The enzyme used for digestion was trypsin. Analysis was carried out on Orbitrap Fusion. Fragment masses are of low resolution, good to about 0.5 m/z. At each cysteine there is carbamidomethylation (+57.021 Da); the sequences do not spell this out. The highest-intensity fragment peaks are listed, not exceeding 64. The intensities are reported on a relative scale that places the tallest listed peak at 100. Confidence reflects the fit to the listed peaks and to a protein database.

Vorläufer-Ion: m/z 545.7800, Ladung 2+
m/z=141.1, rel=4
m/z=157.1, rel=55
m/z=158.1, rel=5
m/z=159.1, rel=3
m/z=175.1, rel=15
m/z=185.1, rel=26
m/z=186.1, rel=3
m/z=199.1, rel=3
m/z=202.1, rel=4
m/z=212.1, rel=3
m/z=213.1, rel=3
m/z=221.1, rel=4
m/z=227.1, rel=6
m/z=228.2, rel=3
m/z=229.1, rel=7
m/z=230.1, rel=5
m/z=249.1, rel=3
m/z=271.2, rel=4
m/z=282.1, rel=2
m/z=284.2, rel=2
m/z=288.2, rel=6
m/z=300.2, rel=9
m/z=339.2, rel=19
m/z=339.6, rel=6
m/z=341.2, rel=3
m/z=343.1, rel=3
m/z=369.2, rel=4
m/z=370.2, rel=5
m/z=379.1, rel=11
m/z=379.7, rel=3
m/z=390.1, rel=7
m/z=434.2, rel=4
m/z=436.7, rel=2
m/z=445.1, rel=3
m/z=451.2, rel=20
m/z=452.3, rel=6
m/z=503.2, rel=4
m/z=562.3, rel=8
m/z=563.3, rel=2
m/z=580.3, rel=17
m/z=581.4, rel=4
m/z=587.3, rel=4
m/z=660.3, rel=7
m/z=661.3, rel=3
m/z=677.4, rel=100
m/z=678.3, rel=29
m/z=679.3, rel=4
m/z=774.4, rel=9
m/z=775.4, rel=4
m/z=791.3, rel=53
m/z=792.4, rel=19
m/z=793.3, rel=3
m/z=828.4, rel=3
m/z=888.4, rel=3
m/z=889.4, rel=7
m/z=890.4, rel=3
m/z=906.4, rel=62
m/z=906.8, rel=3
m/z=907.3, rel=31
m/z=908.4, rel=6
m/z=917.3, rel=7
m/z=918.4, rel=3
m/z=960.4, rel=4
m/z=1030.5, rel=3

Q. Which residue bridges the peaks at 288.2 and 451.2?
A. The difference is 163.0, which corresponds to tyrosine (Y), residue mass 163.1.

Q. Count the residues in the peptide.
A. The peptide has 9 residues.

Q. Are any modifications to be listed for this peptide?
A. None.

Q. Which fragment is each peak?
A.
y1	175.1
y2	288.2
y3	451.2
y4	580.3
y5	677.4
y5^2	339.2
y6	791.3
y7	906.4
b2	185.1
b3	300.2
y2-NH3	271.2
y3-NH3	434.2
y4-H2O	562.3
y5-NH3	660.3
y6-NH3	774.4
y7-NH3	889.4
b3-H2O	282.1
a2 or y1-H2O	157.1
y3 iso1	452.3
y4 iso1	581.4
y5-NH3 iso1	661.3
y5 iso1	678.3
y6 iso1	792.4
y7-NH3 iso1	890.4

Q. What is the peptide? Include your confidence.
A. ALDNPEYIR
Estimated confidence: 0.99